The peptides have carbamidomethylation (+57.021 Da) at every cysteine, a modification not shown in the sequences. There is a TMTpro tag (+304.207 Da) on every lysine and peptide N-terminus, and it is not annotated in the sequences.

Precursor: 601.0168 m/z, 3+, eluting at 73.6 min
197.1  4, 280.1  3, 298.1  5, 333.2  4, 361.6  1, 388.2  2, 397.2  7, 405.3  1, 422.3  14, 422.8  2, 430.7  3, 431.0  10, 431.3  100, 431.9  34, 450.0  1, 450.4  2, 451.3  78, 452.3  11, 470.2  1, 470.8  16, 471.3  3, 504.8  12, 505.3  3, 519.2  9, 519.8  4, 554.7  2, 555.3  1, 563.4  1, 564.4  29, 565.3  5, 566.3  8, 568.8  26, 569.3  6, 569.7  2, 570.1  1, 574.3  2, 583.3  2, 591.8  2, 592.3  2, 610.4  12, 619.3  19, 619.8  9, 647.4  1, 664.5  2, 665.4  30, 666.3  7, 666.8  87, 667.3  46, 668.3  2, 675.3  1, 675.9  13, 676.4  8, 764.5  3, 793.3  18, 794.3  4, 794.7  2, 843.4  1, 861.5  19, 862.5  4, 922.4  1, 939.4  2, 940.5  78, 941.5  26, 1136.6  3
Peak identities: 451.3 [y1 +K], 564.4 [y2 +I], 665.4 [y3 +T], 764.5 [y4 +V], 861.5 [y5 +P], 431.3 [y5^2], 504.8 [y6^2 +F], 793.3 [b6], 397.2 [b6^2], 940.5 [b7 +F], 470.8 [b7^2], 519.2 [b8^2 +P], 619.3 [b10^2 +VT], 675.9 [b11^2 +I], 388.2 [b6-18^2], 610.4 [b10-18^2], 666.8 [b11-18^2], 568.8 [b9^2 or y8^2], 452.3 [y1+i], 565.3 [y2+i], 666.3 [y3+i], 794.3 [b6+i], 862.5 [y5+i], 941.5 [b7+i]
Proposed peptide: TSGDGAFPVTIK
Match confidence: 0.99
Modified residues: only the fixed ones; Formula: C69[13C]14H135N15[15N]4O24; Intensity explained: 75%; Bonds covered: 6 of 11; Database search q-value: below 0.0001; Source protein: Putative ABC transporter, periplasmic iron-siderophore binding protein (KY5_7488c, A0A291QLW3); Location: 42-53; Taxon: Streptomyces formicae; Order not fixed by the main ion series: T1-A6

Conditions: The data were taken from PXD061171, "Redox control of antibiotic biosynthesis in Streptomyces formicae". Derived from Streptomyces formicae. Sample details: material: whole-cell biomass; medium: SFM agar; time: 5 days growth. enzyme=trypsin. Setup: Orbitrap Eclipse, CID. Fragments were measured at unit resolution, so match them within 0.5 m/z.